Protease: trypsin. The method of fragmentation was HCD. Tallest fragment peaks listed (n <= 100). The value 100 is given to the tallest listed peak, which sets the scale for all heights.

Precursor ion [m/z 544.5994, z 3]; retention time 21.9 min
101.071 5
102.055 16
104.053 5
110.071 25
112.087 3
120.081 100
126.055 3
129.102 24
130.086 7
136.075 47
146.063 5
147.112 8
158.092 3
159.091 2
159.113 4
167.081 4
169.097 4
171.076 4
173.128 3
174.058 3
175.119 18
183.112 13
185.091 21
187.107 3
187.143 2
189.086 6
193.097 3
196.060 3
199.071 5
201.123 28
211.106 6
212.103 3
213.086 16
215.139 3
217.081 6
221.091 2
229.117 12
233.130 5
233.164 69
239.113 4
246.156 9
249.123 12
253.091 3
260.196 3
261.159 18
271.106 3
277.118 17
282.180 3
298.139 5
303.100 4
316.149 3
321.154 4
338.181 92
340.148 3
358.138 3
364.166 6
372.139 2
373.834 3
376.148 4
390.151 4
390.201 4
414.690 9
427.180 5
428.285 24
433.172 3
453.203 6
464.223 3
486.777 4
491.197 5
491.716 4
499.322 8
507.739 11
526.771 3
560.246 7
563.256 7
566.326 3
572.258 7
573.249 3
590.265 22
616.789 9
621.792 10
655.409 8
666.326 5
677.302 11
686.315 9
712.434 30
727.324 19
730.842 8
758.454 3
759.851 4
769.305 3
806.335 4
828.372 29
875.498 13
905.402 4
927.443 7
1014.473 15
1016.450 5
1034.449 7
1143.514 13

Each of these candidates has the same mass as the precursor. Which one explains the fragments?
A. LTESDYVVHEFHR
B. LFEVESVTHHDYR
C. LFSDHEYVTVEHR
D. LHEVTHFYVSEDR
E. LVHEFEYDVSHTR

Answer B: LFEVESVTHHDYR. Count the b and y ions that match: 3 for A, 19 for B, 4 for C, 2 for D and 2 for E.

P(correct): 0.99
Annotation:
y1 175.119
y2 338.181
y3 453.203
y4 590.265
y5 727.324
y5²⁺ 364.166
y6 828.372
y6²⁺ 414.690
y7 927.443
y7²⁺ 464.223
y8 1014.473
y8²⁺ 507.739
y9 1143.514
y9²⁺ 572.258
y10²⁺ 621.792
y11²⁺ 686.315
y12²⁺ 759.851
b2 261.159
b3 390.201
y1-NH3 158.092
y2-NH3 321.154
y9-H2O²⁺ 563.256
a2 233.164
int. SV-CO 159.113
int. SV-H2O 169.097
int. VT-CO 173.128
int. VT-H2O 183.112
int. SV 187.107
int. ES-CO 189.086
int. ES-H2O 199.071
int. VT 201.123
int. EV-H2O 211.106
int. ES 217.081
int. EV 229.117
int. TH 239.113
int. FE-CO 249.123
int. HD 253.091
int. FE 277.118
int. VES-H2O 298.139
int. VES 316.149
int. HHD 390.151
int. THHD 491.197
immonium E 102.055
immonium H 110.071
immonium R-NH3 112.087
immonium F 120.081
immonium Y 136.075